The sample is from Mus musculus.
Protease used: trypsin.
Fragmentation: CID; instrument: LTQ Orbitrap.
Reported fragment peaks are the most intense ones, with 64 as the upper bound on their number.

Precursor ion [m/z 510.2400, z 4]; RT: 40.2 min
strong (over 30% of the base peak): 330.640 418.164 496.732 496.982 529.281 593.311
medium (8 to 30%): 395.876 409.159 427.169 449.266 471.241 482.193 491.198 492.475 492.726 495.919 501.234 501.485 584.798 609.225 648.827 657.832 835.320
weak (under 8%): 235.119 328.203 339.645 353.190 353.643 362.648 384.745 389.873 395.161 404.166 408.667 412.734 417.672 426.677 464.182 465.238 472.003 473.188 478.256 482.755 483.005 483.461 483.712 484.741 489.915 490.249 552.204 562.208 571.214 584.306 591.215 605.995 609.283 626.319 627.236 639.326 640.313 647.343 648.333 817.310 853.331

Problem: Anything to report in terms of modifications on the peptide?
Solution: Yes. Modification(s): carbamidomethylation on C10.

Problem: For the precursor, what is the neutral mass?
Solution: Neutral mass: 2036.931 Da; formula: (m/z − 1.00728) × 4.

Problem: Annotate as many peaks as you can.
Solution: 328.203 (y5^2) | 353.190 (y8^3) | 353.643 (b7-H2O^2) | 362.648 (b7^2) | 384.745 (y6^2) | 395.876 (y9^3) | 418.164 (b8-H2O^2) | 427.169 (b8^2) | 449.266 (y7^2) | 471.241 (y11^3) | 482.193 (b9-H2O^2) | 490.249 (y12^3) | 491.198 (b9^2) | 529.281 (y8^2) | 552.204 (b5-H2O) | 562.208 (b10-H2O^2) | 571.214 (b10^2) | 584.306 (y9-H2O^2) | 584.798 (y9-NH3^2) | 593.311 (y9^2) | 609.225 (b6-H2O) | 627.236 (b6) | 648.827 (y10-H2O^2) | 657.832 (y10^2) | 835.320 (b8-H2O) | 853.331 (b8)

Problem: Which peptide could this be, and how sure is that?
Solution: ETHSDGPEQC(cam)ELVQRPR
Match probability: 0.99

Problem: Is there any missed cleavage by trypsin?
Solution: Missed cleavages: none.

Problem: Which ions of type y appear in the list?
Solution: y5, y6, y7, y8, y9, y10, y11 and y12.

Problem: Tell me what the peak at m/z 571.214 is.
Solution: m/z 571.214 represents b10^2, namely the first 10 residues (ETHSDGPEQC), charge 2+.

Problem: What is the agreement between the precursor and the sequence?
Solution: Referenced to the computed m/z of 510.2406, the error is -1.2 ppm.